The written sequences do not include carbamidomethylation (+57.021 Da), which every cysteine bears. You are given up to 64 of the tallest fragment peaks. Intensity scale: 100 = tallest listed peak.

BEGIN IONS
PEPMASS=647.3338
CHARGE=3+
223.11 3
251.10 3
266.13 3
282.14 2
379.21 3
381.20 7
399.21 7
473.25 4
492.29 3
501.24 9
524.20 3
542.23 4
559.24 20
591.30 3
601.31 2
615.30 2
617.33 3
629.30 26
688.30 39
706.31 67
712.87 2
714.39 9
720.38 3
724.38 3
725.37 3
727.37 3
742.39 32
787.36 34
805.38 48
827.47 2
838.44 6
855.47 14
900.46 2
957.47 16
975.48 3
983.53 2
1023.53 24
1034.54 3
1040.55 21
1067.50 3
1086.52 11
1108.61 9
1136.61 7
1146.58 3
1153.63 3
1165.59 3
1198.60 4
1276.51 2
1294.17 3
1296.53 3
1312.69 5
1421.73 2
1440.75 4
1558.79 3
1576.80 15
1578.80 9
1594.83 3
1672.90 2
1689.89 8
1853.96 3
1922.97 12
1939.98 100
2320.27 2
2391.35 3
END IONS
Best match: not identified

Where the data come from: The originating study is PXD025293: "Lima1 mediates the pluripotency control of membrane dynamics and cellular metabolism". Taxonomy: Mus musculus. The peptides result from digestion with trypsin. Instrument | timsTOF Pro. Processing: isotope clusters collapsed and converted to charge 1; other peaks left as measured.